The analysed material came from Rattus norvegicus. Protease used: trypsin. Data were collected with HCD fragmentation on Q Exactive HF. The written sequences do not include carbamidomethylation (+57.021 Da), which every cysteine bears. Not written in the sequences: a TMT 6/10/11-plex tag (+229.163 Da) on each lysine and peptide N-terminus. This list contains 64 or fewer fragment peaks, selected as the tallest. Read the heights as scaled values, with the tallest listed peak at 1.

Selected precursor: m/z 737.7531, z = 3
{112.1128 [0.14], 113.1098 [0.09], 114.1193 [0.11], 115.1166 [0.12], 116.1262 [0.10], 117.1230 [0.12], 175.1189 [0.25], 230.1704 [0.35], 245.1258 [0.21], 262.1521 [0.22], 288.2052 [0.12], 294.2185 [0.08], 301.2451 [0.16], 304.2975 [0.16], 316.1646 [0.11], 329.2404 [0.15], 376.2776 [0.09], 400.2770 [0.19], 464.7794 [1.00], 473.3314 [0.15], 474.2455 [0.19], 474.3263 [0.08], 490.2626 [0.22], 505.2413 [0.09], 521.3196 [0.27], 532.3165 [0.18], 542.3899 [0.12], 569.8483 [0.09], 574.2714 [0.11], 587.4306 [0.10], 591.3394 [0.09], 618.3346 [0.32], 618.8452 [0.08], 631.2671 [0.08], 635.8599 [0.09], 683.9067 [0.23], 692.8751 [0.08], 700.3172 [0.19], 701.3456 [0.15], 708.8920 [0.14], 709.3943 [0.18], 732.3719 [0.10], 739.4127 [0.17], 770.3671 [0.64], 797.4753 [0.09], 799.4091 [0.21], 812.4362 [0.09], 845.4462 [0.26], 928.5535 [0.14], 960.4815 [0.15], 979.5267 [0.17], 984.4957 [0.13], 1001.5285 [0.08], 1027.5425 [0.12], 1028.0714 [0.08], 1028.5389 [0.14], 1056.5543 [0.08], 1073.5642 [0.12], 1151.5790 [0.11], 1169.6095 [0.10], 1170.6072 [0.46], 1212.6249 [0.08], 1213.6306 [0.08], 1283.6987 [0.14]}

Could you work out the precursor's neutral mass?
2210.237 Da [(m/z − 1.00728) × 3].

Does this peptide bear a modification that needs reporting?
No.

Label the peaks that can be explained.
{"y1+": 175.1189, "intact tag": 230.1704, "b1++": 294.2185, "b4++": 464.7794, "y4+": 505.2413, "b5++": 521.3196, "b6++": 569.8483, "b1+": 587.4306, "b8++": 683.9067, "y6+": 732.3719, "b10++": 797.4753, "y7+": 845.4462, "b4+": 928.5535, "y8+": 960.4815, "y9+": 1073.5642, "y10+": 1170.6072, "y11+": 1283.6987}

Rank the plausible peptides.
KPEDIPLDINLSNER 0.99

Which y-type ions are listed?
y1, y4, y6, y7, y8, y9, y10 and y11.

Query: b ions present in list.
b1, b4, b5, b6, b8 and b10.

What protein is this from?
A-kinase anchoring protein 9 (Akap9, A0A0G2K548), residues 1660 to 1674.